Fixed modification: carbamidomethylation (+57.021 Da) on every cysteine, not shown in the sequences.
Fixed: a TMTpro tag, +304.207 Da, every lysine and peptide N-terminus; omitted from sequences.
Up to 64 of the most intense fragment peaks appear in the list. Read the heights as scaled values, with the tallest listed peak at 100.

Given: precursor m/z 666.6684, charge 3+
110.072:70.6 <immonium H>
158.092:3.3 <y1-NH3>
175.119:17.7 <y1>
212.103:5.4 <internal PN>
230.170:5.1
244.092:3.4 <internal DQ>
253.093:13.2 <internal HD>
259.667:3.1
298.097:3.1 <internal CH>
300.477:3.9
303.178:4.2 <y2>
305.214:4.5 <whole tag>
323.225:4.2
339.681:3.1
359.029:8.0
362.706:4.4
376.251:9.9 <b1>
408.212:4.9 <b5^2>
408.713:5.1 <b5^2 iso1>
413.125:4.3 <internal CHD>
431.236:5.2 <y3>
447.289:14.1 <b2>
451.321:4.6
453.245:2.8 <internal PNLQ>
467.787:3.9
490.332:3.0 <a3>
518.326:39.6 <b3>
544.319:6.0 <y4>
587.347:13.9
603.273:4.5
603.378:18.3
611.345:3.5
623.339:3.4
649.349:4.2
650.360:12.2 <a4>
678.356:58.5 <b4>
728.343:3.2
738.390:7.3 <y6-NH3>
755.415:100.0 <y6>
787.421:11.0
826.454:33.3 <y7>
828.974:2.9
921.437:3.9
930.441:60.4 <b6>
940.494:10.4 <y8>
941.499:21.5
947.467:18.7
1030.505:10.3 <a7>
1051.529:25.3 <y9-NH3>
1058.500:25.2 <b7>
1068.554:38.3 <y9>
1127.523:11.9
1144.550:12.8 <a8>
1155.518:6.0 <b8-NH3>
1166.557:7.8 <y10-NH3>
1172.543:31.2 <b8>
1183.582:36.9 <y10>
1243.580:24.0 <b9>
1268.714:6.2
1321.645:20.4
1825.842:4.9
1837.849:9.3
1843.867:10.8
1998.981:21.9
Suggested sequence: AAACHDQNAPNLQQR (very high, 99%)
PTMs: only the fixed ones
Calculated mass: 1996.9822 Da
Intensity explained: 75%
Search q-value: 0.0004
From protein: Inactive ubiquitin carboxyl-terminal hydrolase 54-like (LOC103060750, A0A9F5JER6)
Protein positions: 464-478
Protein's organism: Python bivittatus
Precursor neutral mass: 1996.983 Da
Residues whose order the peaks leave open: P10-N11

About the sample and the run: The analysed material came from Python bivittatus. Protein cleavage by trypsin. Spectrometer: Q Exactive HF-X. Fragments with a clear isotope pattern were recalculated as singly charged ions.